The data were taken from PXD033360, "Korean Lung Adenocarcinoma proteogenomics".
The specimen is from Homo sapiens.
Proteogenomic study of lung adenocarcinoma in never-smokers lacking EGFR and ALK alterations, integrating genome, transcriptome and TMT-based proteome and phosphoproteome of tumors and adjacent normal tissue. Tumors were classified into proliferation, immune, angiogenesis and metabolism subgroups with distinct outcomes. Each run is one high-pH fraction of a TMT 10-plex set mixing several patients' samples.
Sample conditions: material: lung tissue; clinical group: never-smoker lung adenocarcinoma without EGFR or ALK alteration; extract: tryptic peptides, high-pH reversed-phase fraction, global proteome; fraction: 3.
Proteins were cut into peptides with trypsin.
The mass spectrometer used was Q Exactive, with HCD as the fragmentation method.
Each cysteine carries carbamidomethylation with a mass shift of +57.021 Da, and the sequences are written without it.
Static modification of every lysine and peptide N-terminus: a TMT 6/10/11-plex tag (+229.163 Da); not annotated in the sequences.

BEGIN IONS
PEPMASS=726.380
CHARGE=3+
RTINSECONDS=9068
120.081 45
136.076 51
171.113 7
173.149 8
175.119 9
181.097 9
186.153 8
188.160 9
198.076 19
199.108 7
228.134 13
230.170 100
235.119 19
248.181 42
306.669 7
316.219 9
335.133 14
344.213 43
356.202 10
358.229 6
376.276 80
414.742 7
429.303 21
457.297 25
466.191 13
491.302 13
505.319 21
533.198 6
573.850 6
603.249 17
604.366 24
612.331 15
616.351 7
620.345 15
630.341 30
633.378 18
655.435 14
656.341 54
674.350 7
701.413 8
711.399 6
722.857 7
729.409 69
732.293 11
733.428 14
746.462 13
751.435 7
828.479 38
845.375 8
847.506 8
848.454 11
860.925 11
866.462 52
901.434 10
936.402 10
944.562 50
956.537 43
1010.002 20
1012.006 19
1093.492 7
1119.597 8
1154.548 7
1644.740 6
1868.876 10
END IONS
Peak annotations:
cleaved tag: 230.170
y1: 376.276
y9++: 656.341
b5: 866.462
immonium Y: 136.076
immonium F: 120.081
b1: 344.213
b2: 457.297
b3: 604.366
a2: 429.303
y3: 620.345
y4: 733.428
y2: 491.302
y5: 848.454
y12++: 860.925
b13++: 901.434
a1: 316.219
b4: 751.435
b10++: 722.857
Best match: NIFFDYSGRDLEDK
Probability correct: 99%
PTMs: only the fixed ones
Molecular formula: C93[13C]8H151N21[15N]2O30
Monoisotopic mass: 2176.1206 Da
Share of listed intensity explained: 46%
Backbone bonds with an ion: 10 of 13
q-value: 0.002
From protein: Cytoplasmic dynein 1 intermediate chain 2 (DYNC1I2, Q13409)
Protein positions: 242-255
Neutral mass: 2176.118 Da
Cleavage: one end was not made by the enzyme